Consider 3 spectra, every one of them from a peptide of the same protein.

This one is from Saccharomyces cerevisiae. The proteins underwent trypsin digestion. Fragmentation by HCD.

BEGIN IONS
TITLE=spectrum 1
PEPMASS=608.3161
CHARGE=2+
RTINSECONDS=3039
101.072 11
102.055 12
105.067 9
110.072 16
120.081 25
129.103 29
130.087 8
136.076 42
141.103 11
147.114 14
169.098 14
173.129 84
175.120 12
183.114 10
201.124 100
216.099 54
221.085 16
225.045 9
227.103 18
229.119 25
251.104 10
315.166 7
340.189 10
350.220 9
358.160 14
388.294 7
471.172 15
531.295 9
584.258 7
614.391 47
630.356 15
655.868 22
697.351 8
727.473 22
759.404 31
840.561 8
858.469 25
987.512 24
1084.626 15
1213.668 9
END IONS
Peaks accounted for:
175.120,y1
531.295,y4
630.356,y5
759.404,y6
858.469,y7
987.512,y8
229.119,b2
358.160,b3
201.124,a2
102.055,Imm-E
Peptide: DIEVEVENLR
Probability: 99%
Looks chimeric with: SLSQVPEDEILPELKK (3+, m/z 609.01): y1 147.114, y3 388.294, y5 614.391, y6 727.473, y7 840.561, y9 1084.626, y10 1213.668

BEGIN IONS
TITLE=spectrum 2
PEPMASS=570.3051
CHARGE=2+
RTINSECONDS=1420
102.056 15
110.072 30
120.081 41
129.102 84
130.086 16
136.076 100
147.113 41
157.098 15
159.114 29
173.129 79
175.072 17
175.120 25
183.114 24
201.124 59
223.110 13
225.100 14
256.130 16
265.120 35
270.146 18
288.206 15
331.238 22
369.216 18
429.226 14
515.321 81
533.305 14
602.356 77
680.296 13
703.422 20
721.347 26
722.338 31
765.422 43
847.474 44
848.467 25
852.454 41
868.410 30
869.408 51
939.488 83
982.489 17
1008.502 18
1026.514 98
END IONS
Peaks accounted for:
147.113,y1
331.238,y3
515.321,y5
602.356,y6
765.422,y7
852.454,y8
939.488,y9
1026.514,y10
201.124,b2
722.338,b7
129.102,y1-H2O
130.086,y1-NH3
1008.502,y10-H2O
183.114,b2-H2O
270.146,b3-H2O
173.129,a2
175.072,int. SS
256.130,int. PSA
369.216,int. PSAL
136.076,Imm-Y
Peptide: ISSSYSPSALK
Probability: 99%

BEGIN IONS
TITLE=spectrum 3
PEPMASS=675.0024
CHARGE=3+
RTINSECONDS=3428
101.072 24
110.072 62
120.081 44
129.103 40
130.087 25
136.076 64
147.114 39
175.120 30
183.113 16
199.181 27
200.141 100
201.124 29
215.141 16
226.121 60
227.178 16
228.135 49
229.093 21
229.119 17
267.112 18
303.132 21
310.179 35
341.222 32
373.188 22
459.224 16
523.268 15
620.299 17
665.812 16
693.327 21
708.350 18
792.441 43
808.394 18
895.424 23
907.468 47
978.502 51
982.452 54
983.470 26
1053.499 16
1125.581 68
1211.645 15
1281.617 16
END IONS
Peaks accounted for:
147.114,y1
310.179,y2
808.394,y6
895.424,y7
982.452,y8
1053.499,y9
228.135,b2
341.222,b3
129.103,y1-H2O
130.087,y1-NH3
200.141,a2
183.113,int. LS-H2O
199.181,int. LL-CO
201.124,int. LS
227.178,int. LL
229.093,int. NN
303.132,int. SNT
120.081,Imm-F
136.076,Imm-Y
Peptide: NLLSNTVNNASSTSYFYK
Probability: 99%

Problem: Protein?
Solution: Mitochondrial division protein 1 (MDV1, P47025).

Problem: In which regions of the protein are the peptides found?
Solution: NLLSNTVNNASSTSYFYK (43-60), ISSSYSPSALK (217-227), DIEVEVENLR (253-262).

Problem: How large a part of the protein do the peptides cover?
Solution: The sequence coverage is 39 of 714 residues, equal to 5%.